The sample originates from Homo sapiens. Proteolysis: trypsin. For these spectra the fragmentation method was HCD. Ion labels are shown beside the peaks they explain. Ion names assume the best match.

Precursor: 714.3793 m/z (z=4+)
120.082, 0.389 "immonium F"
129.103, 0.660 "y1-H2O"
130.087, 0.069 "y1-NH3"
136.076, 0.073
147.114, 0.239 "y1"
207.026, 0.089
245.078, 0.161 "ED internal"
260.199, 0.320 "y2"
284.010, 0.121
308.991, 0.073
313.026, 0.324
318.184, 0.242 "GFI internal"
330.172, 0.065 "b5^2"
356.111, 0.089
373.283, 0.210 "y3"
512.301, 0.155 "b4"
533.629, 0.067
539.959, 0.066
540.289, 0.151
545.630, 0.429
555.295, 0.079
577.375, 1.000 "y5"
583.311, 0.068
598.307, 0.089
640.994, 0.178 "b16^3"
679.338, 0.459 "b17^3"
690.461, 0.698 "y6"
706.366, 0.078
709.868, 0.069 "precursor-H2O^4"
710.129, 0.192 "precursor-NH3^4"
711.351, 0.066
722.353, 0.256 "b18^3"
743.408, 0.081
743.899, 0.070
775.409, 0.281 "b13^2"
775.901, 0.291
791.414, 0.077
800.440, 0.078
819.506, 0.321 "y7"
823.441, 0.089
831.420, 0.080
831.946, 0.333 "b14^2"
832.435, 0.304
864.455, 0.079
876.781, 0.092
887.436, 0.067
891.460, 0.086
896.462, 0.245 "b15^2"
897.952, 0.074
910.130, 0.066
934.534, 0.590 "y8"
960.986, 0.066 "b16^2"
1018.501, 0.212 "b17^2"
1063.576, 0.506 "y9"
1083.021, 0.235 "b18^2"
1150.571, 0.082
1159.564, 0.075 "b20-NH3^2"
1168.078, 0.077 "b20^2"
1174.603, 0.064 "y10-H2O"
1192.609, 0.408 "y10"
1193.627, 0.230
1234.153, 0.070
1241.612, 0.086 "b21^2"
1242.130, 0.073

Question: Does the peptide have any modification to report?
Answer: Yes - oxidation on M5.

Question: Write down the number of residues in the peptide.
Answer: The peptide has 24 residues.

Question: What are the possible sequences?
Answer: KVFHM[+15.9949]LDKDKSGFIEEDELGFILK (confident, 99%)

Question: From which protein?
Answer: Parvalbumin alpha (PVALB, P20472), residues 46 to 69.

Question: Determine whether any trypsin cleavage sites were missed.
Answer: No cut occurred after K1, K8 and K10, so the count is 3.

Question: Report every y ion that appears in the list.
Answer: y1, y2, y3, y5, y6, y7, y8, y9 and y10.